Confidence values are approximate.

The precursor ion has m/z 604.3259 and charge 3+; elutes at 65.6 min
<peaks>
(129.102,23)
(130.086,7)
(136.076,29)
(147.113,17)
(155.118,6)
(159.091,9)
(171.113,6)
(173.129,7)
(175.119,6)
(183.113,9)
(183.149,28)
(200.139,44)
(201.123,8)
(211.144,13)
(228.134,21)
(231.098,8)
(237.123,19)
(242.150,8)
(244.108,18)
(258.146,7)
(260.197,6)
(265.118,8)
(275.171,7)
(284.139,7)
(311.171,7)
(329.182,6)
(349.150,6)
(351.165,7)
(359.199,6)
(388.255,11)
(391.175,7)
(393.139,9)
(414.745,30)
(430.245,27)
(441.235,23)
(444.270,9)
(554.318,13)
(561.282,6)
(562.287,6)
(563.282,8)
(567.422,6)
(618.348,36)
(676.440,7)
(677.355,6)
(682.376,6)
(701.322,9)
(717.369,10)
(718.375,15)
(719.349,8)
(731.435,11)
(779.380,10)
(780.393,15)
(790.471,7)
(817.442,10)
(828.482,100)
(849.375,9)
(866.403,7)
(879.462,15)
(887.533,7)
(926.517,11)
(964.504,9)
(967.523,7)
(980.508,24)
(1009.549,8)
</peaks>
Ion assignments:
147.113 → y1
275.171 → y2
388.255 → y3
618.348 → y5
731.435 → y6
828.482 → y7
414.745 → y7^2+
265.118 → b2
563.282 → b5
129.102 → y1-H2O
130.086 → y1-NH3
258.146 → y2-NH3
866.403 → b8-H2O
237.123 → a2
349.150 → YAN internal
441.235 → PITE internal
554.318 → PITEI internal
682.376 → PITEIQ internal
136.076 → Y immonium
First choice: TYANLSSFVPITEIQK (99%)
Elemental formula: C83H131N19O26
Theoretical neutral mass: 1809.9513 Da
Precursor mass error: +2.5 ppm
Matched intensity: 43%
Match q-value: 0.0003
Residues whose order the peaks leave open: T1-Y2, A3-L5, S6-V9, T12-E13

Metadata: Sample organism: Maribacter sp. MAR_2009_72. Conditions of this sample: strain: MAR_2009_72 (DSM 29384); material: cells; medium: HaHa_100V with 0.3 g/L casamino acids; treatment: galactose; dose: 2 g/L; time: harvest at OD600 0.25. Cleavage enzyme: trypsin. Fragment spectra were generated by HCD and measured on Q Exactive HF.